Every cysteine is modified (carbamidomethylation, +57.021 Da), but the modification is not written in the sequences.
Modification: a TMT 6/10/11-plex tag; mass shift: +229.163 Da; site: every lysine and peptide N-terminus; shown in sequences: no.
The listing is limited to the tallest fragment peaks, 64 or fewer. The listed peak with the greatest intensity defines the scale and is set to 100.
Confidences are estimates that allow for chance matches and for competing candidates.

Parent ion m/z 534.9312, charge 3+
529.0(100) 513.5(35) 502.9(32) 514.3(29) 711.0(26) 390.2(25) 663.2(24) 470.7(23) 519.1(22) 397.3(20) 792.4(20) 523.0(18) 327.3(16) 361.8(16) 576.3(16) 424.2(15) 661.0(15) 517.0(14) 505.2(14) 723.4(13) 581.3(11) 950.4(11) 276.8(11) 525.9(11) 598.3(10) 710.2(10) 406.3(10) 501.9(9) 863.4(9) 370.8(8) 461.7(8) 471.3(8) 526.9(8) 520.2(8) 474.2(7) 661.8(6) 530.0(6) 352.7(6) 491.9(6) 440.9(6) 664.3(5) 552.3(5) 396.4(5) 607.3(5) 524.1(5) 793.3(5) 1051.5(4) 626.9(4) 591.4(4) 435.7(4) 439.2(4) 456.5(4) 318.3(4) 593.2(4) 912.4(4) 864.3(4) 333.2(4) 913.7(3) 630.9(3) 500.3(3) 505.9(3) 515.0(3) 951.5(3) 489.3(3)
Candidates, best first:
  GHQTSAESWGTGR - 99%
Modified residues: only the fixed ones | Chemical formula: C64[13C]4H104N21[15N]O23 | Monoisotopic mass: 1601.7749 Da | Precursor mass error: -2.0 ppm | Backbone bonds with an ion: 9 of 12 | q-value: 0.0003 | Observed mass: 1601.772 Da | Termini: one end was not made by the enzyme | Order not shown by the fragments: G1-H2, T11-R13
Peak identities: 276.8 = b3²⁺, 327.3 = b4²⁺, 333.2 = y3, 370.8 = b5²⁺, 390.2 = y4, 406.3 = b2-H2O or b6²⁺, 424.2 = b2, 461.7 = b7-H2O²⁺, 470.7 = b7²⁺, 505.2 = b8-H2O²⁺, 529.0 = parent-H2O³⁺, 552.3 = b3, 576.3 = y5, 581.3 = y11-H2O²⁺, 598.3 = b9-H2O²⁺, 607.3 = b9²⁺, 663.2 = y6, 664.3 = y6 13C, 723.4 = b5-NH3, 792.4 = y7, 793.3 = y7 13C, 863.4 = y8, 864.3 = y8 13C, 950.4 = y9, 951.5 = y9 13C, 1051.5 = y10

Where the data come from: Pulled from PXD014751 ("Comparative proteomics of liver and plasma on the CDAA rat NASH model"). This one is from Rattus norvegicus. Conditions of this sample: strain: Han Wistar (RjHan:WI); time: 12 weeks on diet; diet: CDAA and CSAA animals mixed in one TMT plex. Peptides were produced with trypsin as the protease. Mass spectrometer: Orbitrap Fusion Lumos. Fragmentation method: CID. MS2 resolution: low (0.5 m/z tolerance).